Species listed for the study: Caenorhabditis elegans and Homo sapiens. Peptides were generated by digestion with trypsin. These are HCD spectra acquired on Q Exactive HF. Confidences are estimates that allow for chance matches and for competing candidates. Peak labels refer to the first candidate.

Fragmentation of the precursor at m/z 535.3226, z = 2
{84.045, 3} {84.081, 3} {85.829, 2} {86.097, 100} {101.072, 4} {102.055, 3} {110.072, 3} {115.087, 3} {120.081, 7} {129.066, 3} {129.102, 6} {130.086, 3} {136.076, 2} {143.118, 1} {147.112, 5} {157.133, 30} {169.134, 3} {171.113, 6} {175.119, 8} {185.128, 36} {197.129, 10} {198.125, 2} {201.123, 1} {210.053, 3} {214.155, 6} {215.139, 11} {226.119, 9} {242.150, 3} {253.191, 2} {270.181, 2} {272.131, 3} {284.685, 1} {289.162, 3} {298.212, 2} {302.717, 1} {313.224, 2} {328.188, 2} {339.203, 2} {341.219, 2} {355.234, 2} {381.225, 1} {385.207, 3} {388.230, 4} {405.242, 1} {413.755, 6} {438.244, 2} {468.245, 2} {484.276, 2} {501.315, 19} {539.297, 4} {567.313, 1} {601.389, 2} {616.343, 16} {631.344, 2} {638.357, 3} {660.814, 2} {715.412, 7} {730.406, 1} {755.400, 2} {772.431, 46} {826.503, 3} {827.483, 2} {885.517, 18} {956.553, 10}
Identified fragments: [(175.12, "y1"), (289.16, "y2"), (388.23, "y3"), (501.32, "y4"), (616.34, "y5"), (715.41, "y6"), (772.43, "y7"), (885.52, "y8"), (956.55, "y9"), (185.13, "b2"), (298.21, "b3"), (355.23, "b4"), (755.40, "y7-NH3"), (157.13, "a2"), (143.12, "int. IG-CO"), (171.11, "int. IG"), (242.15, "int. AIG"), (270.18, "int. IGV"), (328.19, "int. VDL"), (341.22, "int. AIGV"), (385.21, "int. IGVD"), (86.10, "imm(L/I)")]
Putative peptide: IAIGVDLVNR (0.99)
Modifications: none; Calculated monoisotopic mass: 1068.6291 Da; Cleavages seen: 9 of 9; From protein: Caveolin-1 (cav-1, Q94051); Residues: 96-105; Termini: one end was not made by the enzyme